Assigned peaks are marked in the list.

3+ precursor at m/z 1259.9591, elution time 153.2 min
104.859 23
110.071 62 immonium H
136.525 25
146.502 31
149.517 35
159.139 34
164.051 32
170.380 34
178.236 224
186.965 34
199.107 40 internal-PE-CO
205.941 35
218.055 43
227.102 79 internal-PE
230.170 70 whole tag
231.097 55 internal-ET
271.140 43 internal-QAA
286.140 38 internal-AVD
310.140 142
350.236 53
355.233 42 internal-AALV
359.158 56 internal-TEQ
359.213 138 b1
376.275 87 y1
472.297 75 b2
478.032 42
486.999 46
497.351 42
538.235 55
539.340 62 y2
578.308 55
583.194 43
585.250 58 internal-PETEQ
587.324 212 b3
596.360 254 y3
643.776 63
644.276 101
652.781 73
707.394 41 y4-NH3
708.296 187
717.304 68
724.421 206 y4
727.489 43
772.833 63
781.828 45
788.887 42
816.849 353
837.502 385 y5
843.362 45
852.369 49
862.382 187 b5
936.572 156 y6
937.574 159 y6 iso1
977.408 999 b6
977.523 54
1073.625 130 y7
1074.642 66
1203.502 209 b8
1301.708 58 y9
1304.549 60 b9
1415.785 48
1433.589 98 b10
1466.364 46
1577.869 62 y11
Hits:
* (+229.16)-ELDC(+57.02)DDPETEQAALVAVDYINNHVLQGYK(+229.16) [99%]
Modified residues: a TMT 6/10/11-plex tag on the N-terminus, carbamidomethylation on C4 and a TMT 6/10/11-plex tag on K29 | Elemental formula: C159[13C]8H259N39[15N]2O56S | Calculated mass: 3776.8609 Da | Precursor mass error: -1.4 ppm | Intensity explained: 63% | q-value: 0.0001 | Source protein: Alpha-2-HS-glycoprotein (AHSG, A0ABI7YYG7) | Organism: Felis catus | Measured neutral mass: 3776.855 Da

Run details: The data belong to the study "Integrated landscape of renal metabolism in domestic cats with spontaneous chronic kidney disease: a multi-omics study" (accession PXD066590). Sampled organism(s): Felis catus. Experimental condition: material: kidney medulla. Proteolysis was carried out with trypsin. Which instrument? Orbitrap Fusion Lumos.